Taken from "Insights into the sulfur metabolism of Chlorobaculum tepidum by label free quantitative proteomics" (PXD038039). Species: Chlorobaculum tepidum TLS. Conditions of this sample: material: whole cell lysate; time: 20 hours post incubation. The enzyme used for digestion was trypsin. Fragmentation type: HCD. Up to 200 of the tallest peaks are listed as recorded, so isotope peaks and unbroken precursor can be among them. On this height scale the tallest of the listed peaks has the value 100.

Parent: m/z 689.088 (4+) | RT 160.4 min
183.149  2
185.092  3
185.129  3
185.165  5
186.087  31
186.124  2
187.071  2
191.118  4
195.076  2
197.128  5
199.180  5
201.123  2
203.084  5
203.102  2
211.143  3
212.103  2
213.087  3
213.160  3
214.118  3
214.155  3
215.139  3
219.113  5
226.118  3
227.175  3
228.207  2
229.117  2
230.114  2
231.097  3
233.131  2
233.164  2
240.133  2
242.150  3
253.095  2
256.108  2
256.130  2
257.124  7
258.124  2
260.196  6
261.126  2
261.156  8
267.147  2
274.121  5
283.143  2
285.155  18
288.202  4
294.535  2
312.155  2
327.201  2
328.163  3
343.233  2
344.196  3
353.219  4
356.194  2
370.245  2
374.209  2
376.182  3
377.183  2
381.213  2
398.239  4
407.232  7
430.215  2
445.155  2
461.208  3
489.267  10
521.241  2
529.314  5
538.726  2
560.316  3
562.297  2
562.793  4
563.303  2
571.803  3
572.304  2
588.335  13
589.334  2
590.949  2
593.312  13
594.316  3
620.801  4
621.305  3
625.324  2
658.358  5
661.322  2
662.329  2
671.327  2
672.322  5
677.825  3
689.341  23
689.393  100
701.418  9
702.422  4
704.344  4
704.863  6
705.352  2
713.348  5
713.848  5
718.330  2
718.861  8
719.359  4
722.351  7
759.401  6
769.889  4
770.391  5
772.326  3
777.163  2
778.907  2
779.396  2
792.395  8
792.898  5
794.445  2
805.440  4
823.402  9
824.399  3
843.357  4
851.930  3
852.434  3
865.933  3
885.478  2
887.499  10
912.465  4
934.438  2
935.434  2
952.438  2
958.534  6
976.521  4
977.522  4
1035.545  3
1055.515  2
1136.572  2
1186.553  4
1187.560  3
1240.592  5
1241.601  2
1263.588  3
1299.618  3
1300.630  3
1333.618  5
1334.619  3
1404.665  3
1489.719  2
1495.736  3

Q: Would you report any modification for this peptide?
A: Yes, report oxidation on M21.

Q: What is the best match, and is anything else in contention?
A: ANVIAFDKEDHPVFFAETEWM(ox)LK (prob. 99%)

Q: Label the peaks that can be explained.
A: 186.087 b2, 285.155 b3, 593.312 y4, 823.402 y6, 718.861 b13^2, 792.395 b14^2, 407.232 y3, 722.351 y5, 759.401 y6-64, 260.196 y2, 1240.592 b11, 792.898 b14^2 M+1, 529.314 y4-64, 658.358 y5-64, 704.344 y5-18, 398.239 b4, 620.801 b11^2, 719.359 b13^2 M+1, 594.316 y4 M+1, 824.399 y6 M+1, 621.305 b11^2 M+1, 344.196 int. PVF, 865.933 b15^2, 1495.736 y12-18, 935.434 y7-18 M+1, 671.327 y22^4, 1241.601 b11 M+1, 952.438 y7, 343.233 y3-64, 370.245 a4, 934.438 y7-18, 705.352 y5-18 M+1, 267.147 b3-18, 327.201 int. NVI, 381.213 b4-17